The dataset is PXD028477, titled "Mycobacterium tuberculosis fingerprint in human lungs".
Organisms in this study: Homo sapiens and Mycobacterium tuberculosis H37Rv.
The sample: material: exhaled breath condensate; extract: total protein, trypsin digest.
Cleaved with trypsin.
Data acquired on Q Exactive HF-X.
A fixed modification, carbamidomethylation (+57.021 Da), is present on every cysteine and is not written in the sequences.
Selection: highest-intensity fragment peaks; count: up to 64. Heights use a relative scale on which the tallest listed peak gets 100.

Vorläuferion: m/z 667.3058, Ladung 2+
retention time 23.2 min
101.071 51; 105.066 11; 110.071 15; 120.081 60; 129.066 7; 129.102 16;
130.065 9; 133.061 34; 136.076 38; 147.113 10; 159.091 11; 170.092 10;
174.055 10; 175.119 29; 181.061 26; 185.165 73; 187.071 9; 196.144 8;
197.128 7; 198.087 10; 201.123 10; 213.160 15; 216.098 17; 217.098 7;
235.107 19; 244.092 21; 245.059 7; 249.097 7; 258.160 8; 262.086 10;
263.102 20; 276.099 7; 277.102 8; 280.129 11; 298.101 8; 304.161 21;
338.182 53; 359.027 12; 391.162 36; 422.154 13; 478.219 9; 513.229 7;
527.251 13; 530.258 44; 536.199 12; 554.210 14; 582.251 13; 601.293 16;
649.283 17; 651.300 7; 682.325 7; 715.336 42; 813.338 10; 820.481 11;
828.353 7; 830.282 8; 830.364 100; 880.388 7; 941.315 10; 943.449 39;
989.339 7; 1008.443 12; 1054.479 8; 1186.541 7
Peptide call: FDQIDNAPEER
Confidence in the match: 0.99
Lower-ranked matches: none close
Precursor error: +1.8 ppm
Intensity explained: 44%
Bonds covered: 9 of 10
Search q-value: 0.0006
Taxon: Mycobacterium tuberculosis
Observed mass: 1332.597 Da
Cleavage: one end was not made by the enzyme
Residues the ladder does not order: P8-E9
Peaks accounted for:
175.119  y1
304.161  y2
530.258  y4
601.293  y5
715.336  y6
830.364  y7
943.449  y8
1186.541  y10
263.102  b2
391.162  b3
513.229  y4-NH3
813.338  y7-NH3
1054.479  y9-NH3
527.251  y9-H2O^2+
235.107  a2
101.071  imm. Q
120.081  imm. F